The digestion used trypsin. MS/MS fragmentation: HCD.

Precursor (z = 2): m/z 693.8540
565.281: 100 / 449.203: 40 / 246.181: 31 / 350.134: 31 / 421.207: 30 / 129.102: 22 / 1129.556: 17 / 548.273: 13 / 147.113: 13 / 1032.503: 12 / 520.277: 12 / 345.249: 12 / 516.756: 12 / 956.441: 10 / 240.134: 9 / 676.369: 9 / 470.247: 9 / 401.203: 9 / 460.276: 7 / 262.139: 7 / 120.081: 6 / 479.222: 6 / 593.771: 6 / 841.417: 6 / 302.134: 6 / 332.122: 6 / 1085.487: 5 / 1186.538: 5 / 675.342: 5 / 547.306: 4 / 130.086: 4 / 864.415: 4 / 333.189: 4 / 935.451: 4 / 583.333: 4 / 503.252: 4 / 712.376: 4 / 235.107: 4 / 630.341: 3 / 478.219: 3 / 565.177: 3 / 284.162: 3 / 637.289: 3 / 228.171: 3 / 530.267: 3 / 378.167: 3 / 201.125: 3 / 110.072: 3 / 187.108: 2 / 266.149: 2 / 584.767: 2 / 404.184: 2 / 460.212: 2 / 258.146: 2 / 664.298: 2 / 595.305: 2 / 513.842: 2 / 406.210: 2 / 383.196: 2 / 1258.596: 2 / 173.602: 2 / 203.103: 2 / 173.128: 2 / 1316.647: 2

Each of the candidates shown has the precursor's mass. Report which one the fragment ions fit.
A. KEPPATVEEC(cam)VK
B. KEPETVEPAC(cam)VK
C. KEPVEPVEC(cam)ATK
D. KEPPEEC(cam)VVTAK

Best fit: A

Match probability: 0.99
Marked peaks: [(129.10, "y1-H2O"), (130.09, "y1-NH3"), (147.11, "y1"), (228.17, "y2-H2O"), (240.13, "b2-H2O"), (246.18, "y2"), (258.15, "b2"), (266.15, "internal-PPA"), (401.20, "internal-ATVE"), (406.21, "y3"), (516.76, "y9^2+"), (565.28, "y10^2+"), (595.31, "internal-PPATVE"), (664.30, "y5"), (864.42, "y7"), (935.45, "y8"), (1032.50, "y9"), (1129.56, "y10"), (1258.60, "y11")]
Likely also present: LSTEDEEIHSAR, charge 2, m/z 693.83; its peaks: b2 201.13, y3 333.19, y4 470.25, y5 583.33, y6 712.38, y7 841.42, y8 956.44, y9 1085.49, y10 1186.54